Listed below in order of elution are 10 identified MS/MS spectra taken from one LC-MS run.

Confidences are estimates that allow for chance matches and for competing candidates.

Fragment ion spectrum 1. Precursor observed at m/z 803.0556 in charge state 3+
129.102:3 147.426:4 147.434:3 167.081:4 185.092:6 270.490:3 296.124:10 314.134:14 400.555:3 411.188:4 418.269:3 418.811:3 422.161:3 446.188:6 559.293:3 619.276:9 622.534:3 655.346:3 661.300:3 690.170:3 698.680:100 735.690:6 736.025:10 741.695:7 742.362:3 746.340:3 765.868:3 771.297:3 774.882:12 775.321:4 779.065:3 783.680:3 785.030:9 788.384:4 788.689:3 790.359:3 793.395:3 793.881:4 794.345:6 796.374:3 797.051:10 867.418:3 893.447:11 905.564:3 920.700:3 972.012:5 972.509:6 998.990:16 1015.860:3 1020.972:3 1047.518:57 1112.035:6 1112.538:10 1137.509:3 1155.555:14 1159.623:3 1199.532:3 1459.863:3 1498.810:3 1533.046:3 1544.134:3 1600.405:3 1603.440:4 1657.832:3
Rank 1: PSEPPNPTNERYTLHQNWAR
Assignment confidence: 90%
Mods: none | Chemical formula: C105H155N33O33 | Theoretical neutral mass: 2406.1465 Da | Precursor error: -0.6 ppm | Backbone bonds with an ion: 6 of 19 | Observed mass: 2406.145 Da
Fragment annotation: 698.680 y(17)(3+), 1047.518 y(17)(2+), 998.990 y(16)(2+), 314.134 b(3), 1155.555 y(19)(2+), 893.447 y(14)(2+), 797.051 prec-H2O(3+), 1112.538 y(18)(2+) iso1, 296.124 b(3)-H2O, 741.695 y(18)(3+), 185.092 b(2), 1112.035 y(18)(2+), 411.188 b(4), 167.081 b(2)-H2O, 867.418 b(15)(2+)

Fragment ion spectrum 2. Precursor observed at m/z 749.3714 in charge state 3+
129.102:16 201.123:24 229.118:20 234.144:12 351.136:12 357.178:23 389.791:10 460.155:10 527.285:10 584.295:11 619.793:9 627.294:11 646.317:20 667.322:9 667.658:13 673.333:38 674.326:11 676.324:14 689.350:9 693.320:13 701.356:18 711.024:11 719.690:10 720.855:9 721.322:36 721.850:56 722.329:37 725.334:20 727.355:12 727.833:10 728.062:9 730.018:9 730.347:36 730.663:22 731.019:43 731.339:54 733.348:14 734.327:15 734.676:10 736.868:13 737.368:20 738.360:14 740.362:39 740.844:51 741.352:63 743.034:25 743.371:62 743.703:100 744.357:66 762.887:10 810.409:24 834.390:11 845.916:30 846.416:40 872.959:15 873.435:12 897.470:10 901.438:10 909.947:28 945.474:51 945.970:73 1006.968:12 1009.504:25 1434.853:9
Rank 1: DLQAQAFAHIC(cam)RENATSVSK
Assignment confidence: 90%
Mods: carbamidomethylation on C11 | Chemical formula: C94H152N30O32S | Theoretical neutral mass: 2245.0910 Da | Precursor error: +0.6 ppm | Backbone bonds with an ion: 9 of 19 | Observed mass: 2245.092 Da
Fragment annotation: 743.703 prec-NH3(3+), 945.970 y(17)(2+) iso1, 743.371 prec-H2O(3+), 945.474 y(17)(2+), 846.416 y(15)(2+) iso1, 673.333 y(18)(3+), 845.916 y(15)(2+), 909.947 y(16)(2+), 1009.504 y(18)(2+), 201.123 a(2), 810.409 y(14)(2+), 357.178 b(3), 737.368 y(13)(2+) iso1, 229.118 b(2), 701.356 y(12)(2+), 129.102 y(1)-H2O, 736.868 y(13)(2+), 1006.968 b(18)(2+), 234.144 y(2), 711.024 y(19)(3+), 901.438 y(16)-NH3(2+), 619.793 b(11)-NH3(2+), 689.350 y(7)-NH3

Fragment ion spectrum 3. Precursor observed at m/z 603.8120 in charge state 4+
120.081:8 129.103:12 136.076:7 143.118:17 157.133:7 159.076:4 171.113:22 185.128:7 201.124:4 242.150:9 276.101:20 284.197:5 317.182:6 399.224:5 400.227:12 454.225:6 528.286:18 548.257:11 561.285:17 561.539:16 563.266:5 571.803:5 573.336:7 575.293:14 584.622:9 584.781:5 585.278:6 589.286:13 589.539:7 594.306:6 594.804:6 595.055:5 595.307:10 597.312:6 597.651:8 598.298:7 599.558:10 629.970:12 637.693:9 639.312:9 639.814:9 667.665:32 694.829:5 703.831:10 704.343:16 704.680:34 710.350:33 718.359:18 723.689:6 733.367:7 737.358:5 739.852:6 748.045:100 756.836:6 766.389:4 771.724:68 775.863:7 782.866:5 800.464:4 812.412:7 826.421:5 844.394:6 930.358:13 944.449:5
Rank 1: VALQLSLHEDINQRQYEAER
Assignment confidence: 90%
Mods: none | Chemical formula: C103H166N32O35 | Theoretical neutral mass: 2411.2193 Da | Precursor error: -0.2 ppm | Backbone bonds with an ion: 7 of 19 | Observed mass: 2411.219 Da
Fragment annotation: 748.045 y(18)(3+), 771.724 y(19)(3+), 710.350 y(17)(3+), 667.665 y(16)(3+), 171.113 b(2), 561.285 y(18)(4+), 143.118 a(2), 561.539 y(18)(4+) iso1, 629.970 y(15)(3+), 599.558 prec-NH3(4+), 242.150 int. LQ, 136.076 immonium Y, 157.133 int. AL-CO, 775.863 y(12)(2+), 185.128 int. AL, 844.394 y(13)(2+), 944.449 y(15)(2+), 284.197 b(3), 563.266 y(13)(3+), 201.124 int. LS

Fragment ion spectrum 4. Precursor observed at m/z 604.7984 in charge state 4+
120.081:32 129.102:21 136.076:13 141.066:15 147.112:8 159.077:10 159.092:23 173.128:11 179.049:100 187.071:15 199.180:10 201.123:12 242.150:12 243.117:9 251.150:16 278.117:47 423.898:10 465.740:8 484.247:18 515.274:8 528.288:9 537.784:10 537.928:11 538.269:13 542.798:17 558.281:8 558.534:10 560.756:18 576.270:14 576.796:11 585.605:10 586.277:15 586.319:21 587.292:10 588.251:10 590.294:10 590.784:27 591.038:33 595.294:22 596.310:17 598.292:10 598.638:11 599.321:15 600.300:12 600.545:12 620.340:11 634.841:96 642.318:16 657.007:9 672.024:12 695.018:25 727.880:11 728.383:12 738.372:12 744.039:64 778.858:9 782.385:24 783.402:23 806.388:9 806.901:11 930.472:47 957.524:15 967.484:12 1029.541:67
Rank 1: ADFDQEQKWPSPAHYQLLSR
Assignment confidence: 90%
Mods: none | Chemical formula: C109H158N30O33 | Theoretical neutral mass: 2415.1608 Da | Precursor error: +1.5 ppm | Backbone bonds with an ion: 8 of 19 | Observed mass: 2415.164 Da
Fragment annotation: 634.841 y(11)(2+), 744.039 y(18)(3+), 120.081 immonium F, 695.018 y(17)(3+), 782.385 y(19)(3+), 159.092 immonium W, 586.319 y(10)(2+), 542.798 y(9)(2+), 187.071 b(2), 136.076 immonium Y, 600.300 prec-H2O(4+), 728.383 y(12)(2+) iso1, 600.545 prec-NH3(4+), 727.880 y(12)(2+), 159.077 a(2), 558.534 y(18)(4+) iso1, 528.288 y(13)(3+), 558.281 y(18)(4+)

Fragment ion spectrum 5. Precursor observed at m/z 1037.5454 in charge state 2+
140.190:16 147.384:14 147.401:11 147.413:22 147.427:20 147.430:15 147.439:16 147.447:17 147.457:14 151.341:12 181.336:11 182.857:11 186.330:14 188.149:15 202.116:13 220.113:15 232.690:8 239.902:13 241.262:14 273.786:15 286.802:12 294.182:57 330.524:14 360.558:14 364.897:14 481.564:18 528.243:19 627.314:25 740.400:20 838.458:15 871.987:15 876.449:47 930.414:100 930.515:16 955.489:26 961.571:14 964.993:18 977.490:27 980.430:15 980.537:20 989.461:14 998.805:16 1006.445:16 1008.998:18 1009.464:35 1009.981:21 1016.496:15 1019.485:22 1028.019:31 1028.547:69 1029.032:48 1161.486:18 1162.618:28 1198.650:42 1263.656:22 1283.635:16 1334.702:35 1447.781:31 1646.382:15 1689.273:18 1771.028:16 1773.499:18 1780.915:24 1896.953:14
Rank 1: DVGGAQVLATGKTPGAEIDFK
Assignment confidence: 90%
Mods: none | Chemical formula: C91H148N24O31 | Theoretical neutral mass: 2073.0742 Da | Precursor error: +1.0 ppm | Backbone bonds with an ion: 9 of 20 | Observed mass: 2073.076 Da
Fragment annotation: 1028.547 prec-H2O(2+), 294.182 y(2), 1029.032 prec-NH3(2+), 876.449 y(8), 1198.650 b(13), 1334.702 y(13), 1447.781 y(14), 1162.618 y(11), 977.490 y(9), 955.489 b(20)-H2O(2+), 627.314 b(7), 1780.915 b(19), 1263.656 y(12), 740.400 b(8), 528.243 b(6), 930.515 y(19)(2+)

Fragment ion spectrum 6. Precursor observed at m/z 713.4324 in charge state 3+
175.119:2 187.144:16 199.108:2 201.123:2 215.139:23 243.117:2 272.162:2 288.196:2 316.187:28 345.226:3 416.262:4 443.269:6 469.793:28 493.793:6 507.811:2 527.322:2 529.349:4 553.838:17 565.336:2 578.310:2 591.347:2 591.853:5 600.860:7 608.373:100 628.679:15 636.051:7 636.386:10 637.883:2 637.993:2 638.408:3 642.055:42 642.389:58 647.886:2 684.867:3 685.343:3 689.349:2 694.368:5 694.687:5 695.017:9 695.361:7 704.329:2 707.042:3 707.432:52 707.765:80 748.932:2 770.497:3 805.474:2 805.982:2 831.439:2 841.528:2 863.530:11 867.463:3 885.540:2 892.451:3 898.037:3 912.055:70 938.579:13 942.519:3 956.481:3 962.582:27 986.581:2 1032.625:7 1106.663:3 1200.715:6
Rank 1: TLTPPVRVPAPAPAQLLAGIR
Assignment confidence: 99%
Mods: none | Chemical formula: C98H168N28O25 | Theoretical neutral mass: 2137.2735 Da | Precursor error: +0.9 ppm | Backbone bonds with an ion: 14 of 20 | Observed mass: 2137.275 Da
Fragment annotation: 608.373 y(18)(3+), 707.765 prec-NH3(3+), 912.055 y(18)(2+), 642.389 y(19)(3+) iso1, 707.432 prec-H2O(3+), 642.055 y(19)(3+), 316.187 b(3), 469.793 y(9)(2+), 962.582 y(19)(2+), 215.139 b(2), 553.838 y(11)(2+), 187.144 a(2), 938.579 y(9), 863.530 y(17)(2+), 1032.625 b(10), 600.860 b(12)(2+), 1200.715 b(12), 591.853 b(12)-H2O(2+), 529.349 y(5), 416.262 y(4), 345.226 y(3), 1106.663 y(11), 770.497 y(7), 805.982 b(16)(2+) iso1, 637.883 y(13)(2+), 175.119 y(1), 591.347 b(6)-H2O, 841.528 y(8), 199.108 int. TP, 805.474 b(16)(2+), 288.196 a(3), 748.932 b(15)(2+), 565.336 b(11)(2+), 507.811 b(10)-H2O(2+)

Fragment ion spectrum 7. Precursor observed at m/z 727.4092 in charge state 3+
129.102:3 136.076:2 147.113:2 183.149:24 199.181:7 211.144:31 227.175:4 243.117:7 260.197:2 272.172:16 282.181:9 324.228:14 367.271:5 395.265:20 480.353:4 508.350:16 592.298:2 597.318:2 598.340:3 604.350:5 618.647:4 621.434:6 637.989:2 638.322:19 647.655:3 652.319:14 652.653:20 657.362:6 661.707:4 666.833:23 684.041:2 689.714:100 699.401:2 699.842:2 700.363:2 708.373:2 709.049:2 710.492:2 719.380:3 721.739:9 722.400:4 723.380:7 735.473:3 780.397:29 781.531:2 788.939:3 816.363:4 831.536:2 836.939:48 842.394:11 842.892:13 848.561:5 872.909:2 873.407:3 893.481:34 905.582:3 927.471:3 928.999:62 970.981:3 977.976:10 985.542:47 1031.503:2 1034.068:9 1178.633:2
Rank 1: LPIAILNIGPTRSDDLAC(cam)LK
Assignment confidence: 99%
Mods: carbamidomethylation on C18 | Chemical formula: C96H166N26O29S | Theoretical neutral mass: 2179.2035 Da | Precursor error: +1.1 ppm | Backbone bonds with an ion: 13 of 19 | Observed mass: 2179.206 Da
Fragment annotation: 689.714 y(19)(3+), 928.999 y(17)(2+), 836.939 y(15)(2+), 985.542 y(18)(2+), 893.481 y(16)(2+), 211.144 b(2), 780.397 y(14)(2+), 183.149 a(2), 666.833 y(12)(2+), 395.265 b(4), 638.322 y(11)(2+), 508.350 b(5), 324.228 b(3), 721.739 prec-NH3(3+), 1034.068 y(19)(2+), 282.181 int. PIA, 723.380 y(13)(2+), 199.181 int. IL-CO, 621.434 b(6), 657.362 y(18)(3+), 848.561 b(8), 604.350 y(5), 367.271 a(4), 480.353 a(5), 227.175 int. IL, 719.380 y(6), 735.473 b(7), 129.102 y(1)-H2O, 788.939 b(15)(2+), 905.582 b(9), 147.113 y(1), 260.197 y(2), 831.536 b(8)-NH3

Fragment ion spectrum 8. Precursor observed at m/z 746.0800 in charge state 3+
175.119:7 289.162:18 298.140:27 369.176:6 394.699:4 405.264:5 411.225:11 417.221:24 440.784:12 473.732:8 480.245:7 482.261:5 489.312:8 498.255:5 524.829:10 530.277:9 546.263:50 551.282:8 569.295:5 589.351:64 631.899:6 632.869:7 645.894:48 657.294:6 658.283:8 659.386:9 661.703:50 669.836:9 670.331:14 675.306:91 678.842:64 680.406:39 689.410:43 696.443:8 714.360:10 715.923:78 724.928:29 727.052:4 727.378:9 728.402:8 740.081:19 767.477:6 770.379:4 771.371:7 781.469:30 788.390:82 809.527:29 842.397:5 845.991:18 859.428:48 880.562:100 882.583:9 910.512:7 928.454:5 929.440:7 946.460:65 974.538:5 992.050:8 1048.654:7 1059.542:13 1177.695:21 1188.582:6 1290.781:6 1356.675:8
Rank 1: ELRLALLAPAELSALEEQNR
Assignment confidence: 98%
Mods: none | Chemical formula: C97H166N28O32 | Theoretical neutral mass: 2235.2223 Da | Precursor error: -1.8 ppm | Backbone bonds with an ion: 14 of 19 | Observed mass: 2235.218 Da
Fragment annotation: 880.562 b(8), 675.306 y(5), 788.390 y(6), 715.923 b(14)-H2O(2+), 946.460 y(8), 678.842 y(12)(2+), 589.351 b(11)(2+), 546.263 y(4), 645.894 b(12)(2+), 859.428 y(7), 689.410 b(13)(2+), 680.406 b(13)-H2O(2+), 781.469 b(15)(2+), 724.928 b(14)(2+), 809.527 b(7), 298.140 int. PAE, 417.221 y(3), 1177.695 b(11), 740.081 prec-H2O(3+), 289.162 y(2), 845.991 b(16)(2+), 670.331 y(12)-NH3(2+), 1059.542 y(9), 440.784 b(8)(2+), 411.225 int. PAEL, 524.829 b(10)(2+), 714.360 y(13)(2+), 530.277 y(9)(2+), 669.836 y(12)-H2O(2+), 473.732 y(8)(2+), 1356.675 y(12), 696.443 b(6), 658.283 y(5)-NH3, 489.312 b(9)(2+), 771.371 y(6)-NH3, 910.512 b(17)(2+), 1048.654 b(10), 929.440 y(8)-NH3, 175.119 y(1), 369.176 int. APAE, 1188.582 y(10), 657.294 y(5)-H2O, 1290.781 b(12), 842.397 y(7)-NH3, 405.264 b(7)(2+), 974.538 b(18)(2+), 498.255 int. PAELS, 928.454 y(8)-H2O, 569.295 int. PAELSA, 394.699 y(6)(2+), 770.379 y(6)-H2O

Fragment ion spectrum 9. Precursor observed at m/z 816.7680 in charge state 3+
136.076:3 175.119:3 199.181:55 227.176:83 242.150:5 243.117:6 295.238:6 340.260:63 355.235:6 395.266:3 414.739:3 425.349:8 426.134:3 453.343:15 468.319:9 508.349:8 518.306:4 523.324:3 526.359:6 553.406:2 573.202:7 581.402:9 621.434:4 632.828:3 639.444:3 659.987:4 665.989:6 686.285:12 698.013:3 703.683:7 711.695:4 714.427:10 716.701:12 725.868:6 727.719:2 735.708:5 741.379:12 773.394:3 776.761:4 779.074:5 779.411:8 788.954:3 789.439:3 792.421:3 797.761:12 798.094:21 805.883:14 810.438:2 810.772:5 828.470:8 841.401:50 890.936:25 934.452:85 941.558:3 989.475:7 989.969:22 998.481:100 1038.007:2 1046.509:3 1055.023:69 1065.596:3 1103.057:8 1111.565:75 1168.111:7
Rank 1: ILLLQSVAC(cam)WC(cam)YLNPVSQKR
Assignment confidence: 99%
Mods: carbamidomethylation on C9 and carbamidomethylation on C11 | Chemical formula: C110H178N30O29S2 | Theoretical neutral mass: 2447.2817 Da | Precursor error: +0.2 ppm | Backbone bonds with an ion: 15 of 19 | Observed mass: 2447.282 Da
Fragment annotation: 998.481 y(16)(2+), 934.452 y(15)(2+), 227.176 b(2), 1111.565 y(18)(2+), 1055.023 y(17)(2+), 340.260 b(3), 199.181 a(2), 841.401 y(13)(2+), 890.936 y(14)(2+), 989.969 y(16)-NH3(2+), 453.343 b(4), 805.883 y(12)(2+), 741.379 y(18)(3+), 714.427 y(6), 581.402 b(5), 468.319 int. LLLQ, 779.411 y(19)(3+) iso1, 425.349 a(4), 828.470 y(7), 1103.057 y(18)-NH3(2+), 1168.111 y(19)(2+), 703.683 y(17)(3+), 989.475 y(16)-H2O(2+), 355.235 int. LLQ, 725.868 y(11)(2+), 242.150 int. LQ, 779.074 y(19)(3+), 810.772 prec-H2O(3+), 518.306 y(4), 1046.509 y(17)-NH3(2+), 175.119 y(1), 136.076 immonium Y, 632.828 y(10)(2+), 414.739 y(7)(2+), 941.558 y(8), 553.406 a(5)

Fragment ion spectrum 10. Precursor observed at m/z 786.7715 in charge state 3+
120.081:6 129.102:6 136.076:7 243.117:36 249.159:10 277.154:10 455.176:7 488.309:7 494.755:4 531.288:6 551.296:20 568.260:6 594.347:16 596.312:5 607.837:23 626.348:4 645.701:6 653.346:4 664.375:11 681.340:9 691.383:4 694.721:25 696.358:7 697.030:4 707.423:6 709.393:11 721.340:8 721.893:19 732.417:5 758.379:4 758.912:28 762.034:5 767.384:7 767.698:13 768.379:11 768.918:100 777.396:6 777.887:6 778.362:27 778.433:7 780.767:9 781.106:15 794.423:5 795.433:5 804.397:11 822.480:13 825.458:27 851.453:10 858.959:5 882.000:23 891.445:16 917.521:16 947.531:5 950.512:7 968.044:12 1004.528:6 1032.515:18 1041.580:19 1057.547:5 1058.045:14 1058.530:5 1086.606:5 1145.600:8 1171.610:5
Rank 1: YLFTALLPHDPDLAYRLALR
Assignment confidence: 90%
Mods: none | Chemical formula: C112H172N28O28 | Theoretical neutral mass: 2357.2896 Da | Precursor error: +1.3 ppm | Backbone bonds with an ion: 9 of 19 | Observed mass: 2357.293 Da
Fragment annotation: 768.918 y(13)(2+), 825.458 y(14)(2+), 694.721 y(18)(3+), 882.000 y(15)(2+), 1041.580 y(18)(2+), 594.347 y(10)(2+), 917.521 y(16)(2+), 781.106 prec-H2O(3+) iso1, 822.480 b(7), 968.044 y(17)(2+), 709.393 b(6), 249.159 a(2), 277.154 b(2), 780.767 prec-H2O(3+), 488.309 y(8)(2+), 136.076 immonium Y, 645.701 y(17)(3+), 120.081 immonium F, 596.312 b(5), 732.417 y(19)(3+), 1171.610 b(10), 691.383 b(6)-H2O

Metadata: The peptide ions were fragmented by HCD. Sample: chemically synthesised peptides.